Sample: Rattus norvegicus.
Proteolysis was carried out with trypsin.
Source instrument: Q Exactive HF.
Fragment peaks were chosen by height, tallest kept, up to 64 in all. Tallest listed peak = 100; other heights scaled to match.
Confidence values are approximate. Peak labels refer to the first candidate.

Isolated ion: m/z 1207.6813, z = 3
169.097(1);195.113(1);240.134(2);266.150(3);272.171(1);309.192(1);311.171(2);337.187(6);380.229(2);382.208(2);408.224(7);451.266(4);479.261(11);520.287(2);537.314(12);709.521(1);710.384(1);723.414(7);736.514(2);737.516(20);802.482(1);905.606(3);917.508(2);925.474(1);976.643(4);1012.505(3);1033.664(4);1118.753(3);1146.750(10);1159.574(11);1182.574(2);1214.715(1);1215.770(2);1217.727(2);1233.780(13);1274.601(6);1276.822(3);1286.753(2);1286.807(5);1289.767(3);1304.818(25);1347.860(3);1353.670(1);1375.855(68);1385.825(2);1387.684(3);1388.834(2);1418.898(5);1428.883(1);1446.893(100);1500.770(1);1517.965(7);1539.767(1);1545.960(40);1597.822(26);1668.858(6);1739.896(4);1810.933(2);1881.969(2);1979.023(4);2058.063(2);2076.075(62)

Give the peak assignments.
- 272.17: y2+ +PR
- 537.31: y5+ +PPA
- 723.41: y7+ +SV
- 925.47: y9+ +SD
- 1012.51: y10+ +S
- 1159.57: y11+ +F
- 1274.60: y12+ +D
- 1387.68: y13+ +L
- 1500.77: y14+ +L
- 1597.82: y15+ +P
- 1668.86: y16+ +A
- 1739.90: y17+ +A
- 1810.93: y18+ +A
- 1881.97: y19+ +A
- 1979.02: y20+ +P
- 2076.08: y21+ +P
- 737.52: b1+ +[+304.2071]-K[+304.2071]
- 905.61: b3+ +PA
- 976.64: b4+ +A
- 1033.66: b5+ +G
- 1146.75: b6+ +L
- 1233.78: b7+ +S
- 1304.82: b8+ +A
- 1375.86: b9+ +A
- 1446.89: b10+ +A
- 1545.96: b11+ +V
- 520.29: y5-NH3+
- 2058.06: y21-H2O+
- 1215.77: b7-H2O+
- 1286.81: b8-H2O+
- 1428.88: b10-H2O+
- 709.52: a1+
- 1118.75: a6+
- 1276.82: a8+
- 1347.86: a9+
- 1418.90: a10+
- 1517.97: a11+
- 169.10: PA internal
- 195.11: PP internal
- 240.13: PAA internal
- 266.15: PPA internal
- 311.17: PAAA internal
- 337.19: PPAA internal
- 382.21: PAAAA internal
- 408.22: PPAAA internal
- 479.26: PPAAAA internal

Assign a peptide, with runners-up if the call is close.
[+304.2071]-K[+304.2071]PAAGLSAAAVPPAAAAPLLDFSSDSVPPAPR
Confidence: 0.99
Other contenders: none

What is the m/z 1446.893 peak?
The peak at m/z 1446.893 is b10+: the first 10 residues (KPAAGLSAAA), charge 1+.

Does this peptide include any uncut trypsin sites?
No, none.

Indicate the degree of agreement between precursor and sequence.
The error is -0.1 ppm relative to the theoretical m/z of 1207.6814.